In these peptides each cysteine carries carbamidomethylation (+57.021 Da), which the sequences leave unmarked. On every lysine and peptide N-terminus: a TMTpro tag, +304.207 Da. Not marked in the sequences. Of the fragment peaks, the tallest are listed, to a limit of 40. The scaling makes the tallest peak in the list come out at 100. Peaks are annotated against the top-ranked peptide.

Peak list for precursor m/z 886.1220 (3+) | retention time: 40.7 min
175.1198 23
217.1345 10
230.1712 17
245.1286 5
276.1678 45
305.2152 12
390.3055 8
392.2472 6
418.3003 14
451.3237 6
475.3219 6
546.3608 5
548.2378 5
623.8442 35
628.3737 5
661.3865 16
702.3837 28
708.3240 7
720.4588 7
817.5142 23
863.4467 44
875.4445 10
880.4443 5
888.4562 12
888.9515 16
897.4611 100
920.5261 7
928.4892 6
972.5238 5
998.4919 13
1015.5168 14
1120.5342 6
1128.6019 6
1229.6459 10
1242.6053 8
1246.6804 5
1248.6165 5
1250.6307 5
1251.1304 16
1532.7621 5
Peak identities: [(175.1198, "y1 +R"), (276.1678, "y2 +T"), (702.3837, "y6"), (1246.6804, "y11"), (623.8442, "y11 2+"), (897.4611, "y16 2+"), (998.4919, "y18 2+ +SD"), (418.3003, "b1 +L"), (475.3219, "b2 +G"), (546.3608, "b3 +A"), (661.3865, "b4 +D"), (863.4467, "b6 +SD"), (928.4892, "y8-NH3"), (1015.5168, "y9-NH3"), (1128.6019, "y10-NH3"), (1229.6459, "y11-NH3"), (1532.7621, "y14-NH3"), (888.4562, "y16-H2O 2+"), (888.9515, "y16-NH3 2+"), (390.3055, "a1"), (880.4443, "parent-NH3 3+"), (217.1345, "int PF-CO"), (245.1286, "int PF"), (548.2378, "int PFSTD"), (305.2152, "tag ion")]
Call: LGADSDPFSTDTLSSRPLSETR (90%)
Mods: only the fixed ones
Precursor mass error: +4.9 ppm
Explained intensity: 77%
Bond coverage: 9 of 21
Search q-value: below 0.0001
Taxon: Mus musculus
Observed mass: 2655.344 Da
Residues whose order the peaks leave open: S5-D6, P7-D11, T12-R16, P17-E20

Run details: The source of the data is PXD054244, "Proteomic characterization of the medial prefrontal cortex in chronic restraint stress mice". The analysed material came from Mus musculus. The sample: material: medial prefrontal cortex. Digest: trypsin. Measurements were performed with Orbitrap Fusion Lumos as the instrument.